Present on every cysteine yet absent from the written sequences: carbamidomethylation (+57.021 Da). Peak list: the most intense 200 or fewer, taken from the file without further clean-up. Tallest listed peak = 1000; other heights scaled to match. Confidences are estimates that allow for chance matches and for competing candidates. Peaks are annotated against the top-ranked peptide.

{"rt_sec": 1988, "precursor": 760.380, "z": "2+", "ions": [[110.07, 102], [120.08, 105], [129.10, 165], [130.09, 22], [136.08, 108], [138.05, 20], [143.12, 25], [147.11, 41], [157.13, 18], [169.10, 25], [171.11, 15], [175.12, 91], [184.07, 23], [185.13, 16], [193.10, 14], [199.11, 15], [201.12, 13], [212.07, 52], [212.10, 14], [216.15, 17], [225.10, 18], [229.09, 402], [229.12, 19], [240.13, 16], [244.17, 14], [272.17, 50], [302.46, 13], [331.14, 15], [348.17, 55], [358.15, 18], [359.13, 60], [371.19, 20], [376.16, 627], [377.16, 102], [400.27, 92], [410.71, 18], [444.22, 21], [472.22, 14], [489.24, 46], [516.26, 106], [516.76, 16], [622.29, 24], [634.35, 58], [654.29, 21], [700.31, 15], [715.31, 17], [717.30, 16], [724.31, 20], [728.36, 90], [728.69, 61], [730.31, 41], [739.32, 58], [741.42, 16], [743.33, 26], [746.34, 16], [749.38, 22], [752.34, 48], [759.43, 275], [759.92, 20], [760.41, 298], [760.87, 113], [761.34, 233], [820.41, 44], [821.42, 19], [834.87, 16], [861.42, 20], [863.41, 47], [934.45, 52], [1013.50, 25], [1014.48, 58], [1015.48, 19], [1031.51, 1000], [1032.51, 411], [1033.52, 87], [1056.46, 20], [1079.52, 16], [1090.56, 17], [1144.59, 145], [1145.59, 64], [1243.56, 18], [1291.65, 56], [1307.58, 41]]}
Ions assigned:
y1+ +R 175.12
y5+ 634.35
y6+ +D 749.38
y7+ +A 820.41
y7++ 410.71
y8+ +N 934.45
y9+ +P 1031.51
y9++ 516.26
y10+ +L 1144.59
y11+ +F 1291.65
b2+ +NN 229.09
b3+ +F 376.16
b4+ +L 489.24
y9-H2O+ 1013.50
y9-NH3+ 1014.48
b2-NH3+ 212.07
b3-H2O+ 358.15
b3-NH3+ 359.13
b4-NH3+ 472.22
a3+ 348.17
internal PN 212.10
imm(F) 120.08
b3+ M+1 377.16
y9++ M+1 516.76
y7+ M+1 821.42
y9-NH3+ M+1 1015.48
y9+ M+1 1032.51
y9+ M+2 1033.52
Assignment: NNFLPNADETTKR
Confidence: almost certain, 99%
Close rivals: -
PTMs: none | Elemental formula: C64H102N20O23 | Monoisotopic mass: 1518.7427 Da | Matched intensity: 59% | Bonds covered: 8 of 12 | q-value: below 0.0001 | Observed mass: 1518.745 Da | Order taken from the database: E9-K12

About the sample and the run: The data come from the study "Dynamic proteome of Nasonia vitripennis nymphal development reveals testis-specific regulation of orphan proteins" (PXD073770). This sample is of Nasonia vitripennis origin. The proteins underwent trypsin digestion. MS used: Q Exactive HF.